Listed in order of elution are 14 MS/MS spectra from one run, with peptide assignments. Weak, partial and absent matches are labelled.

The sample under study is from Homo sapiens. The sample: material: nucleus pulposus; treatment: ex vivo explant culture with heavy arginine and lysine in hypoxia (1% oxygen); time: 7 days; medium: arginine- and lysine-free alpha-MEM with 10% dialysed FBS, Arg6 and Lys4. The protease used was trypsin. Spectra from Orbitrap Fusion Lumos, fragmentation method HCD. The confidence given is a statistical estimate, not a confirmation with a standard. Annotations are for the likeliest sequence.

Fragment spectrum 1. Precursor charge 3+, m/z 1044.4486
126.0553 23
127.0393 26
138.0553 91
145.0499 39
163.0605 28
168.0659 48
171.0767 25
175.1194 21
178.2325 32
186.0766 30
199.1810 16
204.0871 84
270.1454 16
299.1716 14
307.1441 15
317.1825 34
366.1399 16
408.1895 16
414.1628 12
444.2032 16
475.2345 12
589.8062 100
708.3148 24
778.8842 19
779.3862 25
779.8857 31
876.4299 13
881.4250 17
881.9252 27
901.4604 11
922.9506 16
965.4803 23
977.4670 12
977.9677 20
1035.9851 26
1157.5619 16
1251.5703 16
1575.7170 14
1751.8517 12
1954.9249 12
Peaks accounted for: none
Rank 1: none found

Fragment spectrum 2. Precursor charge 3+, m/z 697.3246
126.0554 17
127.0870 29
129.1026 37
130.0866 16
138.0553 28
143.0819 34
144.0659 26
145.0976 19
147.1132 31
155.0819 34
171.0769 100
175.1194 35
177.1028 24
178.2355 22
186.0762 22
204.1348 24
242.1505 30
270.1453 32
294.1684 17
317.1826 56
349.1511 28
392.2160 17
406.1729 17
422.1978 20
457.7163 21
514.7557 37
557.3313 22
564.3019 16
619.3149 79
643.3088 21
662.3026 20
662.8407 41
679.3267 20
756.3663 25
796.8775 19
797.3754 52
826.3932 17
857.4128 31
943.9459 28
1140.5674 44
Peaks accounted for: 147.1132 is y1+ | 204.1348 is y2+ | 392.2160 is y4+ | 564.3019 is y6+ | 679.3267 is y7+ | 826.3932 is y8+ | 294.1684 is b2+ | 643.3088 is b5+ | 422.1978 is b7++ | 457.7163 is b8++ | 662.3026 is b11++ | 129.1026 is y1-H2O+ | 130.0866 is y1-NH3+ | 138.0553 is HexNAc fragment | 144.0659 is HexNAc fragment | 186.0762 is HexNAc-H2O | 943.9459 is Y0++
Rank 1: HRHPDEAAFFDTASTGK with O-linked sugar of composition HexNAc1 (+203.079 Da) (unlocalised) (prob. 90%)

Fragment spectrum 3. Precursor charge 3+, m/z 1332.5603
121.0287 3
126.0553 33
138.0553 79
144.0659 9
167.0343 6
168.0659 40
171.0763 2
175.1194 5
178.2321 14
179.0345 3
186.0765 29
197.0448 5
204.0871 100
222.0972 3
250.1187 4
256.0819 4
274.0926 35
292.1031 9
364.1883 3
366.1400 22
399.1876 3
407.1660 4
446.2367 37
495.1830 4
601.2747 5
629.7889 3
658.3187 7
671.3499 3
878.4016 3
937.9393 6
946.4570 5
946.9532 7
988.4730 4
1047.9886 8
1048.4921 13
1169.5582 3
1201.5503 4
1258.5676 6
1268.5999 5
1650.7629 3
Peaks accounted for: 175.1194 is y1+ | 446.2367 is y4+ | 658.3187 is y6+ | 878.4016 is y8+ | 364.1883 is b3+ | 671.3499 is b6+ | 138.0553 is HexNAc fragment | 144.0659 is HexNAc fragment | 168.0659 is HexNAc-2H2O | 186.0765 is HexNAc-H2O | 204.0871 is HexNAc | 366.1400 is HexHexNAc | 946.4570 is Y0++ | 1047.9886 is Y1++ | 946.9532 is Y0++ isotope | 1048.4921 is Y1++ isotope
Rank 1: TVYVHANQTGYPDPSSR carrying about 2102 Da of N-glycan of unsettled composition, taking the precursor as the M+2 isotope peak (prob. 90%)

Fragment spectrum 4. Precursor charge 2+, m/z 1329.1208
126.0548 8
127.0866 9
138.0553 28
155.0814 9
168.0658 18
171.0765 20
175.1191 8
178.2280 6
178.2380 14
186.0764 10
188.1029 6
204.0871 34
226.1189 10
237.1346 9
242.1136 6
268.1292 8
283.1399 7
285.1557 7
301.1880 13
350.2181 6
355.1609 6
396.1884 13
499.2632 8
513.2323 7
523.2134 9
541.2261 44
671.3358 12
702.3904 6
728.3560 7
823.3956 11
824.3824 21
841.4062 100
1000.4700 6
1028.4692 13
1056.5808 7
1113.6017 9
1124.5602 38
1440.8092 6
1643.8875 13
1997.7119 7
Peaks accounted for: none
Rank 1: no confident match

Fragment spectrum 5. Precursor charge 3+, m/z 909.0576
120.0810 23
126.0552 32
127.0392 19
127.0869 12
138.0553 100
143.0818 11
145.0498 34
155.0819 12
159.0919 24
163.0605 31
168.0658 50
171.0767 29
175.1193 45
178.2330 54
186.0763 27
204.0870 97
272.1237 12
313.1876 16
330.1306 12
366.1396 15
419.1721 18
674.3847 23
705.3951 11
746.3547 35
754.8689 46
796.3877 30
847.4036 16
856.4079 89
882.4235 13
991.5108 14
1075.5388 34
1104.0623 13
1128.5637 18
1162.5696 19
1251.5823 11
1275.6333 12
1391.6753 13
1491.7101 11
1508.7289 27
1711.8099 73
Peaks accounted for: none
Rank 1: no reliable match

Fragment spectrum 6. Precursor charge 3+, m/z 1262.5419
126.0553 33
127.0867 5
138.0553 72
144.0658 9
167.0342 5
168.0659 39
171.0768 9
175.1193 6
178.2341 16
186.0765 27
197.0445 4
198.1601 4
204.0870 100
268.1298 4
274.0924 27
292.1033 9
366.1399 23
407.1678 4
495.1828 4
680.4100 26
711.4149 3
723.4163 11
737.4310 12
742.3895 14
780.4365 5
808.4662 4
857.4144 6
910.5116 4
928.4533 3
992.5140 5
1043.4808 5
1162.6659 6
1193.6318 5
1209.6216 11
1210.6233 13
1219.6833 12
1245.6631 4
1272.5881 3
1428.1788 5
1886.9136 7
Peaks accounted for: none
Rank 1: unidentified

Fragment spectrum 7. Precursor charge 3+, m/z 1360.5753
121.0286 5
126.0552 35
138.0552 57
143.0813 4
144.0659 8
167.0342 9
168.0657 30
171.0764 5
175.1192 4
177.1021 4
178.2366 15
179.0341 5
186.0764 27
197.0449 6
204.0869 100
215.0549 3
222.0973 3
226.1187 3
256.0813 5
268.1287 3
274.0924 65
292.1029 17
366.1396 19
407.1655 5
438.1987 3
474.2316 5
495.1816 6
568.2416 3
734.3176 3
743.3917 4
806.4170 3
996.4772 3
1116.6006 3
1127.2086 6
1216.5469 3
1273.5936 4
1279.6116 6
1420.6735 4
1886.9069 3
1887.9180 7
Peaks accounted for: none
Rank 1: unassigned

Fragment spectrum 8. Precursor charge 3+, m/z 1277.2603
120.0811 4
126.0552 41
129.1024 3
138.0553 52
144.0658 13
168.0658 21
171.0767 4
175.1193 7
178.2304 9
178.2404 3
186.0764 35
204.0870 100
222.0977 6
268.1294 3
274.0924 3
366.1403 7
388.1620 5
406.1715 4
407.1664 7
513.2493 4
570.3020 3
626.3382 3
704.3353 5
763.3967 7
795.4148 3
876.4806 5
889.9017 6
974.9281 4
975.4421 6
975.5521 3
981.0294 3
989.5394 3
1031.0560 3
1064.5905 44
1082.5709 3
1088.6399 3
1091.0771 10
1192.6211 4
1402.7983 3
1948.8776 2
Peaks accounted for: 175.1193 is y1+ | 513.2493 is y4+ | 626.3382 is y5+ | 763.3967 is y6+ | 876.4806 is y7+ | 975.5521 is y8+ | 1088.6399 is y9+ | 1402.7983 is y12+ | 138.0553 is HexNAc fragment | 144.0658 is HexNAc fragment | 168.0658 is HexNAc-2H2O | 186.0764 is HexNAc-H2O | 204.0870 is HexNAc | 366.1403 is HexHexNAc | 795.4148 is Y2+++ | 989.5394 is Y0++ | 1091.0771 is Y1++ | 1192.6211 is Y2++ | 120.0811 is imm F
Rank 1: NSFNISNLLVLHLSHNR, glycosylated (about 1851 Da of glycan, composition uncertain), taking the precursor as the M+1 isotope peak (prob. 90%)

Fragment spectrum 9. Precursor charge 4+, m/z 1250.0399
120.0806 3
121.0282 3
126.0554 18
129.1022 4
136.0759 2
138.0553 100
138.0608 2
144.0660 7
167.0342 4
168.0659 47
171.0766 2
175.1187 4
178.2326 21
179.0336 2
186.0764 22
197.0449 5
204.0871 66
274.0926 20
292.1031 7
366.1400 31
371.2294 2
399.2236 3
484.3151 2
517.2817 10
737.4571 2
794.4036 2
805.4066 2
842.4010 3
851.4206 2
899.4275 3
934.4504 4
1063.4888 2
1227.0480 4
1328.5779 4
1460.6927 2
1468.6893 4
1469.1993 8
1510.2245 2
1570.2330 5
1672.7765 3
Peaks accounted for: 517.2817 is y4+ | 805.4066 is y6+ | 934.4504 is y7+ | 1063.4888 is y8+ | 1227.0480 is y20++ | 371.2294 is b3+ | 484.3151 is b4+ | 737.4571 is b7+ | 129.1022 is y1-H2O+ | 138.0553 is HexNAc fragment | 144.0660 is HexNAc fragment | 168.0659 is HexNAc-2H2O | 186.0764 is HexNAc-H2O | 204.0871 is HexNAc | 366.1400 is HexHexNAc | 1468.6893 is Y0++ | 1570.2330 is Y1++ | 1469.1993 is Y0++ isotope
Rank 1: LKELPGVC[Carbamidomethyl]NETMMALWEEC[Carbamidomethyl]KPC[Carbamidomethyl]LK with an N-glycan of about 2061 Da, composition not settled (prob. 90%)

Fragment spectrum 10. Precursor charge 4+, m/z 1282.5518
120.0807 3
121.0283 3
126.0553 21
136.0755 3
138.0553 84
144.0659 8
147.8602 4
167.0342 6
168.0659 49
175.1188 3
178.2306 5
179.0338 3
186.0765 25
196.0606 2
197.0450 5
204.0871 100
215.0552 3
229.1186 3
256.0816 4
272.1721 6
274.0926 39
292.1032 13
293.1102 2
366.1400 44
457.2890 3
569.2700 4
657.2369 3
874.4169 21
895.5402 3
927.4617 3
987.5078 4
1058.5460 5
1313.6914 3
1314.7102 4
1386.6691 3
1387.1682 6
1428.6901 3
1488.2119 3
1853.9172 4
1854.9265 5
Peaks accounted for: 175.1188 is y1+ | 569.2700 is y5+ | 874.4169 is y8+ | 987.5078 is y9+ | 1058.5460 is y10+ | 1313.6914 is y13+ | 1853.9172 is y18+ | 927.4617 is y18++ | 138.0553 is HexNAc fragment | 144.0659 is HexNAc fragment | 168.0659 is HexNAc-2H2O | 186.0765 is HexNAc-H2O | 204.0871 is HexNAc | 366.1400 is HexHexNAc | 1386.6691 is Y0++ | 1488.2119 is Y1++ | 120.0807 is imm F | 136.0755 is imm Y | 1387.1682 is Y0++ isotope | 1854.9265 is y18+ isotope
Rank 1: NISDGFDGIPDNVDAALALPAHSYSGR, glycosylated (about 2353 Da of glycan, composition uncertain), taking the precursor as the M+2 isotope peak (prob. 90%)

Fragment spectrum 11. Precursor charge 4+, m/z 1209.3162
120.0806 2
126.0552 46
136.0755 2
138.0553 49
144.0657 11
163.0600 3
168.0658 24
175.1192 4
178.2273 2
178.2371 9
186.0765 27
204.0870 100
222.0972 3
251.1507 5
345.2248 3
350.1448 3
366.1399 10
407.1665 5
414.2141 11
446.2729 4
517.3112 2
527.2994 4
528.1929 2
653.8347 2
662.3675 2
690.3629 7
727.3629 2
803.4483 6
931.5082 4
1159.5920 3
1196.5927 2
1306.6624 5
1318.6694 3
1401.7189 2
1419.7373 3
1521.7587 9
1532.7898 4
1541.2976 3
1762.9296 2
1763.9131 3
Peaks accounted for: none
Rank 1: no reliable match

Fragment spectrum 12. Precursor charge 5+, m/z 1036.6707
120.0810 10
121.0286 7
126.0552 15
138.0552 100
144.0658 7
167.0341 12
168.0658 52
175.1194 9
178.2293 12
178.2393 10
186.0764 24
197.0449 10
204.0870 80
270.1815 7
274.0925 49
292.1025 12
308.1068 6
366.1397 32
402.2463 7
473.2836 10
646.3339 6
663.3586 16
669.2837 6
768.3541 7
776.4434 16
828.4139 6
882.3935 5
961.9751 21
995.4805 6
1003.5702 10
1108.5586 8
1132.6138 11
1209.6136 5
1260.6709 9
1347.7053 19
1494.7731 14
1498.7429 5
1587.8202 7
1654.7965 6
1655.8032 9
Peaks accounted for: none
Rank 1: no confident match

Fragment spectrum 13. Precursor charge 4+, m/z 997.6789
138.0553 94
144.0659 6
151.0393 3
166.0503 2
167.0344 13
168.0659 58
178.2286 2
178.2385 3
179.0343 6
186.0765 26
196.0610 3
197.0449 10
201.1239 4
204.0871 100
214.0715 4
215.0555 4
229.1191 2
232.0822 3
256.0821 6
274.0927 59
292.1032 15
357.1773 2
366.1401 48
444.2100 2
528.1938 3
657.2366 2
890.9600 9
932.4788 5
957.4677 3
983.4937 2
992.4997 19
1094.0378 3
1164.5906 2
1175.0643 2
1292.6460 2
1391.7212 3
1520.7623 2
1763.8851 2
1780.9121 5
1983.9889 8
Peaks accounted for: 229.1191 is b2+ | 357.1773 is b3+ | 444.2100 is b4+ | 1164.5906 is b10+ | 1292.6460 is b11+ | 1391.7212 is b12+ | 1520.7623 is b13+ | 201.1239 is a2+ | 138.0553 is HexNAc fragment | 144.0659 is HexNAc fragment | 168.0659 is HexNAc-2H2O | 186.0765 is HexNAc-H2O | 204.0871 is HexNAc | 274.0927 is NeuAc-H2O | 292.1032 is NeuAc | 366.1401 is HexHexNAc | 528.1938 is Hex2HexNAc | 657.2366 is HexHexNAcNeuAc | 890.9600 is Y0++ | 992.4997 is Y1++ | 1094.0378 is Y2++ | 1175.0643 is Y3++ | 1780.9121 is Y0+ | 1983.9889 is Y1+
Rank 1: DLQSLEDILHQVEN[Glycan:HexNAc4Hex5NeuAc2]K via the M+2 peak (prob. 90%)
Formula: C160H261N27O89 | Theoretical neutral mass: 3984.6727 Da | Matched intensity: 87% | Backbone bonds with an ion: 7 of 14

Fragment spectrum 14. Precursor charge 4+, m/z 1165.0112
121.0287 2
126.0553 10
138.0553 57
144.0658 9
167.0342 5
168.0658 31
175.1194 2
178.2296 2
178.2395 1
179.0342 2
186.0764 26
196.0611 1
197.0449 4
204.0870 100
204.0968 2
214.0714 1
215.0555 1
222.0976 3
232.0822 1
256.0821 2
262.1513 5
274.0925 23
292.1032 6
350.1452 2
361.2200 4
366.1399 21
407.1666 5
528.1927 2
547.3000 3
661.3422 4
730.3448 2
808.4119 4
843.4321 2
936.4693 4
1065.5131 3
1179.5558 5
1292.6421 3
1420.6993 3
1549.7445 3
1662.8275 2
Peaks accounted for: none
Rank 1: unknown